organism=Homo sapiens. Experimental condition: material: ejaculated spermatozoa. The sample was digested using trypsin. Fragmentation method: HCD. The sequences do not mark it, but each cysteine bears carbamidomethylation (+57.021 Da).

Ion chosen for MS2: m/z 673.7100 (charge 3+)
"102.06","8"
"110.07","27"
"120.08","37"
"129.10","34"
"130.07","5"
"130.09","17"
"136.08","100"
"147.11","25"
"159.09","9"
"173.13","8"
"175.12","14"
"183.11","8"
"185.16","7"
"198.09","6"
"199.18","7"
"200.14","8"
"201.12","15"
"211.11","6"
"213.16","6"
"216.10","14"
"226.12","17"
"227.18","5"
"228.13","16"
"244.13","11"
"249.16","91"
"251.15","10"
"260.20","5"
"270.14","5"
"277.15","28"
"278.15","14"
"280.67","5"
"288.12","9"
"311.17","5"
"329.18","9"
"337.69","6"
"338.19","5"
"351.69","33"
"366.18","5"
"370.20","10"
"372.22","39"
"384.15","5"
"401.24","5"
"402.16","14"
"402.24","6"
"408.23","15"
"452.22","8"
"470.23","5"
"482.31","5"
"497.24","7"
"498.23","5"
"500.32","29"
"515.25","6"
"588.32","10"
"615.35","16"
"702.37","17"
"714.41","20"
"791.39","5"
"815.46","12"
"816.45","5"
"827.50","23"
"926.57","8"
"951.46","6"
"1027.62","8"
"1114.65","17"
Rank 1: YIINTADISTVIVDKPQK with an M+1 precursor
Assignment confidence: highly likely
PTMs: none
Intensity explained: 67%
Protein: Long-chain-fatty-acid--CoA ligase 6 (ACSL6, Q9UKU0)
Organism: Homo sapiens
Neutral mass: 2018.108 Da (M+1 peak)
Residues whose order the peaks leave open: Y1-I2, I3-D7, P16-Q17
Marked peaks: imm. Y at 136.08 | a2+ at 249.16 | y3+ at 372.22 | y1-H2O+ at 129.10 | y4+ at 500.32 | b2+ at 277.15 | y1+ at 147.11 | y7+ at 827.50 | y6+ at 714.41 | int(PQ) at 226.12 | y10+ at 1114.65 | y1-NH3+ at 130.09 | int(IN) at 228.13 | y5+ at 615.35 | int(IS) at 201.12 | int(NTAD) at 402.16 | int(NT) at 216.10 | int(DK) at 244.13 | int(TAD) at 288.12 | int(INT) at 329.18 | int(IS-CO) at 173.13 | y8+ at 926.57 | y9+ at 1027.62 | int(IS-H2O) at 183.11 | int(IN-CO) at 200.14 | int(II-CO) at 199.18 | int(VI-CO) at 185.16 | int(NT-H2O) at 198.09 | int(VI) at 213.16 | int(INT-H2O) at 311.17 | b7+ at 791.39 | int(ISTV) at 401.24 | int(II) at 227.18 | y4-H2O+ at 482.31